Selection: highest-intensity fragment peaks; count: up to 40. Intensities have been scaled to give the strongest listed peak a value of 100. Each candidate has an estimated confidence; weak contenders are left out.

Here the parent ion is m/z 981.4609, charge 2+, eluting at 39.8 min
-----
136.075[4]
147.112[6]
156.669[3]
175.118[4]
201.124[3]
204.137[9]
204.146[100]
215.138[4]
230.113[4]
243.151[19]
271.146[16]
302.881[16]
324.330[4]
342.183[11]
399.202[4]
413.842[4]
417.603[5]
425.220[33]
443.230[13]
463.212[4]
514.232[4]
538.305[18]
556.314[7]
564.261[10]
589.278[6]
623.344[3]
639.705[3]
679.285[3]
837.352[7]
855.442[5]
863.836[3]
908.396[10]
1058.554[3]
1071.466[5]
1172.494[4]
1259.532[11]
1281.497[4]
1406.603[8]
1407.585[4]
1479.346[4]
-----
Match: [Delta:H(2)C(2)]-LMATLFSTYASADTGDSGK (prob. 0.90)
Modifications: an acetaldehyde adduct on the N-terminus; Calculated mass: 1960.9088 Da; Cleavages seen: 12 of 18; Source protein: Myosin-6 (Myh6, Q02566); Taxon: Mus musculus; Measured neutral mass: 1960.907 Da; Order not fixed by the main ion series: L1-M2, T8-Y9, S11-A12, G15-G18
Peak assignments: Y immonium (136.08), y1 (147.11), int(TL) (215.14), int(ASA) (230.11), a2 (243.15), b2 (271.15), b3 (342.18), b4-H2O (425.22), b4 (443.23), y5 (463.21), b5-H2O (538.31), b5 (556.31), y6 (564.26), y7 (679.29), y9 (837.35), y10 (908.40), y12 (1172.49), y13 (1259.53), y14 (1406.60)

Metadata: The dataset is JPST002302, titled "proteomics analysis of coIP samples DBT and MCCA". The sample was obtained from Mus musculus. Sample details: genotype: wild type; treatment: anti-DBT antibody pull-down. The peptides come from proteins digested with trypsin. The instrument was Q Exactive, and the fragmentation method was HCD.